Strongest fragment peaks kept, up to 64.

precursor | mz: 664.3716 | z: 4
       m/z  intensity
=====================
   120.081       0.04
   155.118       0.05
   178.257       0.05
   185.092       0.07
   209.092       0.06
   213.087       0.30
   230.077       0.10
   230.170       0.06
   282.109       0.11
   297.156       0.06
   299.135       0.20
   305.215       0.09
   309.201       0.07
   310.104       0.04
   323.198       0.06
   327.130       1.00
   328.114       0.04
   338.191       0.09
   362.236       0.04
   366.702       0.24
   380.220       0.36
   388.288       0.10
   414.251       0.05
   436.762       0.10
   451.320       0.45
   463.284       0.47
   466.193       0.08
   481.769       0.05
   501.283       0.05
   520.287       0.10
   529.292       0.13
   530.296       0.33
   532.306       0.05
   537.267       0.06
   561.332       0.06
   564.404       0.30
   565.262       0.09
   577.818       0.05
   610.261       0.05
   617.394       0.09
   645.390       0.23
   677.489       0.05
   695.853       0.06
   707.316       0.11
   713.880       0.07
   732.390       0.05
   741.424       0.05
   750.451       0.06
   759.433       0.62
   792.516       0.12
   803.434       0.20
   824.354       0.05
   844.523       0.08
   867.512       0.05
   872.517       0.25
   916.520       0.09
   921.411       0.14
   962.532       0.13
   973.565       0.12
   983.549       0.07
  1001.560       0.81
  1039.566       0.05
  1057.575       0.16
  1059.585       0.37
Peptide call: ETAHWK[+304.2071]PPPWNDVDILK[+304.2071]
P(correct): 90%
Molecular formula: C112[13C]14H190N26[15N]4O32; Calculated monoisotopic mass: 2653.4514 Da; Mass error: +2.2 ppm; Explained intensity: 18%; Bonds covered: 6 of 16; From protein: NADH dehydrogenase [ubiquinone] iron-sulfur protein 2, mitochondrial (Ndufs2, Q91WD5); Residues: 57-73; Observed mass: 2653.457 Da
Matched peaks:
451.320 → y1
564.404 → y2
677.489 → y3
792.516 → y4
1057.575 → b6
529.292 → b6++
577.818 → b7++
213.087 → b2-H2O
1039.566 → b6-H2O
520.287 → b6-H2O++
305.215 → whole tag

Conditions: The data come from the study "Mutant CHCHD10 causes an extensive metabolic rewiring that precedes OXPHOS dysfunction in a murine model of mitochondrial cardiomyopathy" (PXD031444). Sample: Mus musculus. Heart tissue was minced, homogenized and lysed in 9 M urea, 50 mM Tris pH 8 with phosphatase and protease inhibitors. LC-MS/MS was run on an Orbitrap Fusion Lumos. Sample details: material: heart. The digestion used trypsin. These are HCD spectra acquired on Orbitrap Fusion Lumos.